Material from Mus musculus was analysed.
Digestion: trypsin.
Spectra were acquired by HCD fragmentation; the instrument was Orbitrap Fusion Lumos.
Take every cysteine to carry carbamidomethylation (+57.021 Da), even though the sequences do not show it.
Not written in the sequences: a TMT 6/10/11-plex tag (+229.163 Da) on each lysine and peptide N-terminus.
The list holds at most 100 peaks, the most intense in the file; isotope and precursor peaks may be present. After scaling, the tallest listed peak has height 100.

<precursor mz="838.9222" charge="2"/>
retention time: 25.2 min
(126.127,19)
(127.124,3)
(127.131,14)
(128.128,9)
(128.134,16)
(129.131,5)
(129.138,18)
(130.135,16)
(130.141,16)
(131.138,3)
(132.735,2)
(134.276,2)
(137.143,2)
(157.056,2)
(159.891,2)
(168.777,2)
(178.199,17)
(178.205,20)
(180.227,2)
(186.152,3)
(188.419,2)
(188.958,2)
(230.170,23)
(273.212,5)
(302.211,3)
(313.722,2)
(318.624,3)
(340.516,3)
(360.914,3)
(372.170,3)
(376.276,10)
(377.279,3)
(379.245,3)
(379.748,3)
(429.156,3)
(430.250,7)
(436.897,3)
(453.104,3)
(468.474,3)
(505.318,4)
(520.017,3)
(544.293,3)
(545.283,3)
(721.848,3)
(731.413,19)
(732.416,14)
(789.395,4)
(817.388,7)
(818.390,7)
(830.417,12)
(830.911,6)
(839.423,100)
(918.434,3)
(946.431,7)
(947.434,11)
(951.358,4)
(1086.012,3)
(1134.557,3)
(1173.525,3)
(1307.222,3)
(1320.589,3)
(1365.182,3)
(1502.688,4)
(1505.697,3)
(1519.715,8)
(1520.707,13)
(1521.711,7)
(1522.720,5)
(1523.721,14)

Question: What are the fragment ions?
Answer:
376.276 → y1+ +K
505.318 → y2+ +E
731.413 → y4+ +PE
430.250 → b2+ +AE
544.293 → b3+ +N
817.388 → b6+ +GSE
946.431 → b7+ +E
273.212 → a1+
789.395 → a6+
918.434 → a7+
230.170 → tag ion
126.127 → reporter ion
127.124 → reporter ion
127.131 → reporter ion
128.128 → reporter ion
128.134 → reporter ion
129.131 → reporter ion
129.138 → reporter ion
130.135 → reporter ion
130.141 → reporter ion
131.138 → reporter ion
377.279 → y1+ M+1
732.416 → y4+ M+1
818.390 → b6+ M+1

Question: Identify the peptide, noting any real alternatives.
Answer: AENGSEEPEEK (99%)

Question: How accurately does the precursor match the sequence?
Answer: The calculated value is m/z 838.9226, and the resulting error is -0.5 ppm.

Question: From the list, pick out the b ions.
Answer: b2, b3, b6 and b7.

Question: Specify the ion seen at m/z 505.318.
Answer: The ion y2+ accounts for m/z 505.318: the last 2 residues (EK), charge 1+.